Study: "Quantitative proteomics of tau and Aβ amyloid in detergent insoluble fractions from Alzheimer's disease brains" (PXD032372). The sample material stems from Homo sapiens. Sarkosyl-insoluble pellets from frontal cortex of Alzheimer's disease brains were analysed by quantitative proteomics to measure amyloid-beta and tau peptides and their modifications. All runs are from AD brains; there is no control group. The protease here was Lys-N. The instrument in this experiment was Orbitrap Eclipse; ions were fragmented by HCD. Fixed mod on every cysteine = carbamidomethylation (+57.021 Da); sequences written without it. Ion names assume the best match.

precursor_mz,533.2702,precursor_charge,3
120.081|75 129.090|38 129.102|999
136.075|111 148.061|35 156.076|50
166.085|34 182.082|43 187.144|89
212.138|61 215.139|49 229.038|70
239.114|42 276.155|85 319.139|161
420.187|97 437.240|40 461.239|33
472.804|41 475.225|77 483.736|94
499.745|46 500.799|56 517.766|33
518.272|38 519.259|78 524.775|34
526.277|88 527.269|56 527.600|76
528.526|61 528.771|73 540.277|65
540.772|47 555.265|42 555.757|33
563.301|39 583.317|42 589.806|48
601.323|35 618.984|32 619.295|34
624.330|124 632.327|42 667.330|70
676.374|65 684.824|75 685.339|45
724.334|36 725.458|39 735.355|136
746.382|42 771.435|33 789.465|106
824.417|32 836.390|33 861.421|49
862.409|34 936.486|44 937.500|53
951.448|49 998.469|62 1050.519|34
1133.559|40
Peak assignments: 182.08 (y1), 319.14 (y2), 420.19 (y3), 519.26 (y4), 746.38 (y6), 861.42 (y7), 998.47 (y8), 499.75 (y8^2+), 684.82 (y11^2+), 735.36 (y12^2+), 483.74 (b8^2+), 540.28 (b9^2+), 589.81 (b10^2+), 212.14 (b2-18), 583.32 (b5-17), 475.23 (b8-17^2+), 527.27 (prec-18^3+), 527.60 (prec-17^3+), 136.08 (immonium Y)
Hits:
  KTLEQHDNIVTHY [0.99]
Formula: C70H108N20O23
Theoretical neutral mass: 1596.7896 Da
Share of listed intensity explained: 31%
Protein's organism: Homo sapiens
Measured neutral mass: 1596.789 Da
Order taken from the database: L3-Q5